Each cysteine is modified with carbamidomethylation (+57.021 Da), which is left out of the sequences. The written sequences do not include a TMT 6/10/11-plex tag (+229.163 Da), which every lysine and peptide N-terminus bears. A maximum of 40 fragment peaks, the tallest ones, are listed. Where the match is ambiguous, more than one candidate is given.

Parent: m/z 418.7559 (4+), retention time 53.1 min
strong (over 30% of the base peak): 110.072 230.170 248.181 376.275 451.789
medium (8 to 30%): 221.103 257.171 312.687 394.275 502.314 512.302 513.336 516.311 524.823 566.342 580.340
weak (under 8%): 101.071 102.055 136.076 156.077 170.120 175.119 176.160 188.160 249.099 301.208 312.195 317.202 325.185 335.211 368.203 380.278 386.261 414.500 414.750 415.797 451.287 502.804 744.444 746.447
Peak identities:
101.07  imm. Q
102.06  imm. E
110.07  imm. H
230.17  cleaved tag
257.17  y2²⁺
312.69  y3-NH3²⁺
317.20  b1
376.28  y1
394.28  b3²⁺
414.50  prec-NH3⁴⁺
414.75  prec-NH3⁴⁺ 13C
451.79  b4²⁺
513.34  y2
516.31  b5²⁺
580.34  b6²⁺
Interpretation: SLKDEQHK, very strong
PTMs: only the fixed ones | Molecular formula: C65[13C]12H129N16[15N]3O21 | Theoretical neutral mass: 1670.9924 Da | Precursor error: +1.2 ppm | Matched intensity: 68% | Termini: one end was not made by the enzyme

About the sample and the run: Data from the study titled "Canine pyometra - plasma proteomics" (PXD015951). Derived from Canis lupus familiaris. Recorded for this sample: material: blood plasma. The proteins had been digested by trypsin. Which instrument? Q Exactive Plus.